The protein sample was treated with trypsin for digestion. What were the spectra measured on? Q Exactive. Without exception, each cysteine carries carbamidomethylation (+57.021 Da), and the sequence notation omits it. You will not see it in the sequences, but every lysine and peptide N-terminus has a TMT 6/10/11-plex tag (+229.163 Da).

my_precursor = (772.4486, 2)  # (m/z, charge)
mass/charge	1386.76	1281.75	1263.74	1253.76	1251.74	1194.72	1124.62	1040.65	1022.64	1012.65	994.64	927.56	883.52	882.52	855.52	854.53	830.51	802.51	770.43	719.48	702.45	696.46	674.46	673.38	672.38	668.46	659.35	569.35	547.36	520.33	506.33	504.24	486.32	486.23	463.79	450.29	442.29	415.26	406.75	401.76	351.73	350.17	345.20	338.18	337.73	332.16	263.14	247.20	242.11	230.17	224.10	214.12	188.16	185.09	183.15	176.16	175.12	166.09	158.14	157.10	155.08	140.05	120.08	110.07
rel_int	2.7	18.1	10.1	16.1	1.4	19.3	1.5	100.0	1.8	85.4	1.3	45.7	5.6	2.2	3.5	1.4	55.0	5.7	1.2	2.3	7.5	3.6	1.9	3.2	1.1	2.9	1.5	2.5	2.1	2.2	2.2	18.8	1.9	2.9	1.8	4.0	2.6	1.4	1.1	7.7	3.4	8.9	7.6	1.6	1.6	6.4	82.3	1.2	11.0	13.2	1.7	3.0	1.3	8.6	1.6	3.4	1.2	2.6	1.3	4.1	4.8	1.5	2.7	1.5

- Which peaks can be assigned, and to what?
  - y1, 166.09
- y2, 263.14
- y3, 350.17
- y5, 504.24
- b1, 345.20
- b2, 702.45
- b3, 830.51
- b4, 927.56
- b5, 1040.65
- b6 2+, 569.35
- b7, 1194.72
- b8, 1281.75
- y3-H2O, 332.16
- y5-H2O, 486.23
- b5-H2O, 1022.64
- b8-H2O, 1263.74
- a2, 674.46
- a3, 802.51
- a5, 1012.65
- a8, 1253.76
- int PG, 155.08
- int SP-CO, 157.10
- int SP, 185.09
- int PGS-H2O, 224.10
- int PGS, 242.11
- int KQ, 486.32
- int KQPI, 696.46
- immonium F, 120.08
- intact tag, 230.17

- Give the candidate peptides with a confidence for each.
  1. DKQPIPGSPF [99%]